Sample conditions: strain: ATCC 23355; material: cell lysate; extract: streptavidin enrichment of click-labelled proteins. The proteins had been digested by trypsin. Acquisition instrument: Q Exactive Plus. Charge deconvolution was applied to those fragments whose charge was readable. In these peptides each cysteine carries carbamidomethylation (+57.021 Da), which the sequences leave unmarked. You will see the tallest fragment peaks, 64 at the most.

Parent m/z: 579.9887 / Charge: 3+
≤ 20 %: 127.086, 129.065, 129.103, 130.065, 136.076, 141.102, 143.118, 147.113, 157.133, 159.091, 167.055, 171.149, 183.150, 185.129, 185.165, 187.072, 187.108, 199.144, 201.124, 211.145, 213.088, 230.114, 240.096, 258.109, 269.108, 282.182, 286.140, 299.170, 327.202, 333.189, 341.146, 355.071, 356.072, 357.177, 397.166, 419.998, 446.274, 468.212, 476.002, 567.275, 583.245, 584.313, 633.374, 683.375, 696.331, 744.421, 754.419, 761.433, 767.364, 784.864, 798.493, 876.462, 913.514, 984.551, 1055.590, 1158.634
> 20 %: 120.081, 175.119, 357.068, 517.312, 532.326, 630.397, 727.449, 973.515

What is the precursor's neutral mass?
M = (m/z − 1.00728) × 3 = 1736.944 Da.

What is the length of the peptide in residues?
The peptide is 18 residues long.

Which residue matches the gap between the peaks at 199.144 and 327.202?
The observed gap, 128.058, agrees with the residue mass of glutamine (Q), 128.059.

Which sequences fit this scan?
VVQAGEVAADAPLALASR
Match probability: 0.99
Other candidates: -

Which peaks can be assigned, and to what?
129.065	int(AG)
157.133	int(LA-CO)
171.149	a2
175.119	y1
183.150	int(PL-CO)
185.129	int(LA)
187.072	int(GE)
199.144	b2
211.145	int(PL)
258.109	int(AGE)
282.182	int(APL)
286.140	int(GEV)
299.170	int(VQA)
327.202	b3
333.189	y3
357.177	int(AGEV)
446.274	y4
517.312	y5
567.275	b6-NH3
630.397	y6
683.375	b7
727.449	y7
754.419	b8
798.493	y8
913.514	y9
984.551	y10
1055.590	y11

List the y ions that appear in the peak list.
y1, y3, y4, y5, y6, y7, y8, y9, y10 and y11.